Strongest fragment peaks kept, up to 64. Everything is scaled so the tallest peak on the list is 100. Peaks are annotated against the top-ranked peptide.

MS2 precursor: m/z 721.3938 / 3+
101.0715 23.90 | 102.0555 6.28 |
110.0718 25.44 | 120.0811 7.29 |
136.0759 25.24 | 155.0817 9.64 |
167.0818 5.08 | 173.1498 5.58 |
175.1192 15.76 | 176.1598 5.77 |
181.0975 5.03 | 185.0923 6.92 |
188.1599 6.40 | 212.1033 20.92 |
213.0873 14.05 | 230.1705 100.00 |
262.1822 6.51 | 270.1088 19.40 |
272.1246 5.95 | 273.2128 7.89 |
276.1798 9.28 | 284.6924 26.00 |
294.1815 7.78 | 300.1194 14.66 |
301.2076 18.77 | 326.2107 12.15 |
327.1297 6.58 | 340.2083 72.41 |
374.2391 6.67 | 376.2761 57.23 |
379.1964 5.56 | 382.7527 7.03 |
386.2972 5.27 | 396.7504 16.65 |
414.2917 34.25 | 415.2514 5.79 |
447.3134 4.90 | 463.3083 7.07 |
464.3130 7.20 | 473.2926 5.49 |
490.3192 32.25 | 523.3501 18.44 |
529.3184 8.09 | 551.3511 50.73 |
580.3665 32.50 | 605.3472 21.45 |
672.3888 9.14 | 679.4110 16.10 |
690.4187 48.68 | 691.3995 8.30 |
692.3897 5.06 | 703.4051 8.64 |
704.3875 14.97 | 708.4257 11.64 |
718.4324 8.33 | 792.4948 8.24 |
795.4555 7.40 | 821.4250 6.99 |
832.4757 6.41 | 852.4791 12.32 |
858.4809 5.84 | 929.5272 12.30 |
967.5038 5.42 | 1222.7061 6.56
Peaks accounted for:
ion	m/z
y1 +K[+229.1629]	376.2761
y2 +N	490.3192
y3 +D	605.3472
y4 +I	718.4324
y5 +N	832.4757
y6 +P	929.5272
b1 +[+229.1629]-A	301.2076
b2 +L	414.2917
b3 +H	551.3511
b3++	276.1798
b4 +Q	679.4110
b4++	340.2083
b5 +L	792.4948
b5++	396.7504
y2-NH3	473.2926
a1	273.2128
a2	386.2972
internal DP-CO	185.0923
internal PN	212.1033
internal DP	213.0873
internal DPN	327.1297
immonium Q	101.0715
immonium H	110.0718
immonium Y	136.0759
intact tag	230.1705
Putative IDs:
1. [+229.1629]-ALHQLYYDPNIDNK[+229.1629], secure
Mods: a TMT 6/10/11-plex tag on the N-terminus and a TMT 6/10/11-plex tag on K14; Matched intensity: 59%; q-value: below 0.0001; Protein: Importin-13 (Ipo13, Q8K0C1); Position in protein: 29-42; Taxon: Mus musculus; Neutral mass: 2161.160 Da; Order taken from the database: Y6-D8

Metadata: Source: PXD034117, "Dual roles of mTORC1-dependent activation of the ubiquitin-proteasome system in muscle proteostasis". Biological source: Mus musculus. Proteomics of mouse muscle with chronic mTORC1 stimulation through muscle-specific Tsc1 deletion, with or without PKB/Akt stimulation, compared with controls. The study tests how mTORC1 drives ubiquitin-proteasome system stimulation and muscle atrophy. The enzyme used for digestion was trypsin. Instrument for these spectra: Q Exactive HF.